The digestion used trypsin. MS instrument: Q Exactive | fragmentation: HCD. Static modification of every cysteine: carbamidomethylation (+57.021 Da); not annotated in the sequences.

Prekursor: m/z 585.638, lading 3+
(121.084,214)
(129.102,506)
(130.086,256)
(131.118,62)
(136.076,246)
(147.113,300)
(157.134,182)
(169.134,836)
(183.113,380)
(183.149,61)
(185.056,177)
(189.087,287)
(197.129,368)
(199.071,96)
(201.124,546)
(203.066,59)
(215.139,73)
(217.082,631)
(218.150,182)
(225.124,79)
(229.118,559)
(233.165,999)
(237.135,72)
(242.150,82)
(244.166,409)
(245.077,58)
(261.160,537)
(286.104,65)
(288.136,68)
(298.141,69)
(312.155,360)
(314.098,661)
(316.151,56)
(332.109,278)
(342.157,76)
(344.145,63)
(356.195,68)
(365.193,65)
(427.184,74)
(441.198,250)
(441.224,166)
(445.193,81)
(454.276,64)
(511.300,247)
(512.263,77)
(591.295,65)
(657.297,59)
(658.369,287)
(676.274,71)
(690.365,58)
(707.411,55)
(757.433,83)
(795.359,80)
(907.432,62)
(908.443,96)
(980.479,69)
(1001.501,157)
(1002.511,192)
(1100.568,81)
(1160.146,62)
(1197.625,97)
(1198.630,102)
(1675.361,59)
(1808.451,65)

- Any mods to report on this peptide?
  No.

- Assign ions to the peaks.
  147.113 = y1, 218.150 = y2, 454.276 = y4, 511.300 = y5, 658.369 = y6, 757.433 = y7, 1001.501 = y9, 1100.568 = y10, 1197.625 = y11, 229.118 = b2, 316.151 = b3, 445.193 = b4, 129.102 = y1-H2O, 130.086 = y1-NH3, 298.141 = b3-H2O, 427.184 = b4-H2O, 201.124 = a2, 312.155 = internal PVD, 314.098 = internal DSE-H2O, 332.109 = internal DSE, 342.157 = internal FGH, 344.145 = internal VDE, 365.193 = internal GHVA, 441.198 = internal PVDE, 441.224 = internal VFGH, 1002.511 = y9 iso1, 1198.630 = y11 iso1

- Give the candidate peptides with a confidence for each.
  IDSELPVDEVFGHVAK [99%]